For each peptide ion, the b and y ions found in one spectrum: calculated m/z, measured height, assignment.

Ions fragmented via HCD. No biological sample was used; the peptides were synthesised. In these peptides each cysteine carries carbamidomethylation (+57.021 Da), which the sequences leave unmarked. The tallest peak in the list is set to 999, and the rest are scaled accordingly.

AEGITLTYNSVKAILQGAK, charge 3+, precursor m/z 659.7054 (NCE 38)
(147.113,271) y1
(201.087,999) b2
(218.150,105) y2
(258.108,926) b3
(275.171,380) y3
(403.230,172) y4
(516.314,356) y5
(564.840,124) y11^2+
(629.398,192) y6
(646.372,224) y12^2+
(696.896,293) y13^2+
(700.435,339) y7
(753.438,155) y14^2+
(803.962,165) y15^2+
(828.530,483) y8
(927.599,171) y9
(1014.631,228) y10
(1128.674,241) y11
(1291.737,110) y12
(1392.785,159) y13

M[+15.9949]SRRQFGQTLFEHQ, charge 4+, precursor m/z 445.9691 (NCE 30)
(147.076,180) y1
(280.627,82) y4^2+
(284.135,633) y2
(293.813,9) b7^3+
(336.500,11) b8^3+
(337.169,35) y5^2+
(370.182,40) b9^3+
(411.706,23) b6^2+
(413.178,179) y3
(440.216,206) b7^2+
(464.234,20) y11^3+
(504.246,667) b8^2+
(554.769,999) b9^2+
(560.246,881) y4
(611.311,103) b10^2+
(673.330,57) y5
(675.336,10) b5
(749.367,9) b12^2+
(774.378,13) y6

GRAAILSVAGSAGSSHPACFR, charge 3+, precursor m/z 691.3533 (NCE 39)
(175.119,734) y1
(469.288,90) b5
(553.255,164) y4
(582.372,108) b6
(650.308,999) y5
(669.404,354) b7
(768.473,206) b8
(787.367,89) y6
(874.399,220) y7
(896.531,127) b10
(1018.452,261) y9
(1233.543,142) y12
(1285.686,116) b15
(1304.580,97) y13

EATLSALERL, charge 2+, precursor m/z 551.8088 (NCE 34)
(132.102,7) y1
(201.087,134) b2
(288.203,77) y2
(301.187,2) y5^2+
(302.135,107) b3
(344.703,3) y6^2+
(415.219,5) b4
(417.246,122) y3
(502.251,3) b5
(530.330,210) y4
(601.367,352) y5
(688.399,999) y6
(801.483,223) y7
(902.531,183) y8
(973.568,16) y9

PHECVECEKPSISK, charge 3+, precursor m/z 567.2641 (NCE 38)
(147.113,379) y1
(234.145,598) y2
(235.119,999) b2
(262.600,32) b4^2+
(266.160,39) y5^2+
(330.208,17) y6^2+
(347.229,86) y3
(364.162,153) b3
(376.655,23) b6^2+
(434.261,122) y4
(474.745,64) y8^2+
(524.192,247) b4
(531.314,944) y5
(585.239,58) b9^2+
(588.800,34) y10^2+
(623.261,197) b5
(633.766,19) b10^2+
(659.409,166) y6
(668.815,55) y11^2+
(677.282,29) b11^2+
(733.337,68) y12^2+
(733.824,34) b12^2+
(752.303,178) b6
(788.451,75) y7
(801.866,46) y13^2+
(912.334,62) b7
(948.482,157) y8
(1041.376,122) b8
(1077.525,138) y9
(1169.471,24) b9
(1176.593,59) y10
(1336.624,31) y11